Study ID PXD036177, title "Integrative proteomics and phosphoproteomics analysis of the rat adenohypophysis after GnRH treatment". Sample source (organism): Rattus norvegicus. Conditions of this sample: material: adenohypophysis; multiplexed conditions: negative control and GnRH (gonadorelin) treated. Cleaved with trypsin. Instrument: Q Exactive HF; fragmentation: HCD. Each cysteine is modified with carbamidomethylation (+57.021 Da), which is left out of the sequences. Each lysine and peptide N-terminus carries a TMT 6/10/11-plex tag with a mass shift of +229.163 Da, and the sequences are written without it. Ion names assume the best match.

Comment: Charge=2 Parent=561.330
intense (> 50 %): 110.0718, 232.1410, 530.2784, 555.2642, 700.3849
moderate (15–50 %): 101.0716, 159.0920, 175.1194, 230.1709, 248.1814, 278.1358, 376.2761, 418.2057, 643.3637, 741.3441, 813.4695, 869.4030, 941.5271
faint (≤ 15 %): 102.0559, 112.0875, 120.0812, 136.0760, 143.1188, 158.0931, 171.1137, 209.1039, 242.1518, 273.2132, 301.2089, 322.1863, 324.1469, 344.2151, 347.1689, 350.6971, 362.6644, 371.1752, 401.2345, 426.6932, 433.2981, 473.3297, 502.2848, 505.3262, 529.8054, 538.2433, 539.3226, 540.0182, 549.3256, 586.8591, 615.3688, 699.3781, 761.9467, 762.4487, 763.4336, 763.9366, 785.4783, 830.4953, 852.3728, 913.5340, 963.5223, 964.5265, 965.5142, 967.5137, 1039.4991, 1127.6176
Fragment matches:
* 175.12 = y1
* 301.21 = b1
* 549.33 = b3
* 158.09 = y1-NH3
* 273.21 = a1
* 112.09 = immonium R-NH3
* 120.08 = immonium F
* 230.17 = cleaved tag
Peptide matches:
1. AFTPLSTR | 90%
PTMs: only the fixed ones
Elemental formula: C48[13C]4H85N12[15N]O14
Cleavages seen: 3 of 7
Protein match: Neuropilin-1 (Nrp1, Q9QWJ9)
Location: 553-560
Measured neutral mass: 1120.645 Da
Order taken from the database: F2-T3, P4-T7